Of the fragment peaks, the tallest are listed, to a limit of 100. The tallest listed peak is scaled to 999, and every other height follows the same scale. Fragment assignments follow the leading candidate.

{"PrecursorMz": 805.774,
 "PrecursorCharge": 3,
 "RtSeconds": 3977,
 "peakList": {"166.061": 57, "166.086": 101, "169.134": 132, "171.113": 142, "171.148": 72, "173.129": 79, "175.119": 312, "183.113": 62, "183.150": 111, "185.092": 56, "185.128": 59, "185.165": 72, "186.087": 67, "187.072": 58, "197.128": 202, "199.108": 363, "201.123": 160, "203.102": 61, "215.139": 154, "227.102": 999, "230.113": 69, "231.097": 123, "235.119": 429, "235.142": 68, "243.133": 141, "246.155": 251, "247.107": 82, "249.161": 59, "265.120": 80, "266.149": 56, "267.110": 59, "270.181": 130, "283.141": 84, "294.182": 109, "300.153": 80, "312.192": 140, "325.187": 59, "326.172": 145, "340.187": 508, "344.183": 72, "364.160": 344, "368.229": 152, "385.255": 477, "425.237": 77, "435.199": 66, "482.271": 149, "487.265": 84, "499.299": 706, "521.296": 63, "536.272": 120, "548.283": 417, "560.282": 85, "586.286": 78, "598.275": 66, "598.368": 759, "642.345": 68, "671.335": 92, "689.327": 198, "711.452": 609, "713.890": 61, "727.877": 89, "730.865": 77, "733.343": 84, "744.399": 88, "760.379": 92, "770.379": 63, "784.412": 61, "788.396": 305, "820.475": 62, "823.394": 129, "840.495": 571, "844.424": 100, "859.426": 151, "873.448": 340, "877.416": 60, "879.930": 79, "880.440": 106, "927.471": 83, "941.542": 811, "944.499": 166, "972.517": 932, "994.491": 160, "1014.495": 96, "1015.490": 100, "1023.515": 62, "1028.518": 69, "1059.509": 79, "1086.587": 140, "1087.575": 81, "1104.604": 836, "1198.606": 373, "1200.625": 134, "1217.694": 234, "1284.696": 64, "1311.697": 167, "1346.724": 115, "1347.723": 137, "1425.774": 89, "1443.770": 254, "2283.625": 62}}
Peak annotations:
- 169.134: int PV-CO
- 175.119: y1
- 185.128: b2
- 197.128: int PV
- 199.108: int EP-CO
- 203.102: int TE-CO
- 215.139: int EI-CO
- 227.102: int EP
- 231.097: int TE
- 235.119: int PH
- 243.133: int EI
- 247.107: int YT-H2O
- 265.120: int YT
- 267.110: int HE
- 325.187: int NPI
- 326.172: int EPV
- 340.187: int PEI
- 344.183: int TEL
- 364.160: int PHE
- 368.229: y3-NH3
- 385.255: y3
- 425.237: int PVEV
- 435.199: int APHE
- 482.271: y4-NH3
- 499.299: y4
- 548.283: b5
- 560.282: int PHEPV
- 598.368: y5
- 689.327: int PHEPVE
- 711.452: y6
- 713.890: y12-NH3(2+)
- 733.343: int PEIYTE
- 744.399: b7
- 788.396: b14(2+)
- 840.495: y7
- 873.448: b8
- 941.542: y8
- 972.517: b9
- 1086.587: y9-H2O
- 1087.575: y9-NH3
- 1104.604: y9
- 1198.606: b11
- 1217.694: y10
- 1311.697: b12
- 1346.724: y11
- 1347.723: y11 M+1
- 1425.774: y12-H2O
- 1443.770: y12
Top candidate: LAPHEPVEVPEIYTELVNPIR (confidence 0.90)
Molecular formula: C111H175N27O33 | Monoisotopic mass: 2414.2846 Da | Bond coverage: 15 of 20 | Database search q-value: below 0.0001 | Protein's organism: Diaphorina citri | Order taken from the database: L1-A2, P3-E5, P6-V7, P19-I20

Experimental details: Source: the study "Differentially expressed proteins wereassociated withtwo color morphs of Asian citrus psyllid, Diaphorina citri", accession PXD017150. Taxon: Diaphorina citri. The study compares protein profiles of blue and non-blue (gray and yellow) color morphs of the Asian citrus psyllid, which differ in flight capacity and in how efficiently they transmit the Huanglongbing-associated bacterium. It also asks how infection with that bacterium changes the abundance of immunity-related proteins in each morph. The enzyme used for digestion was trypsin. The instrument used was Q Exactive.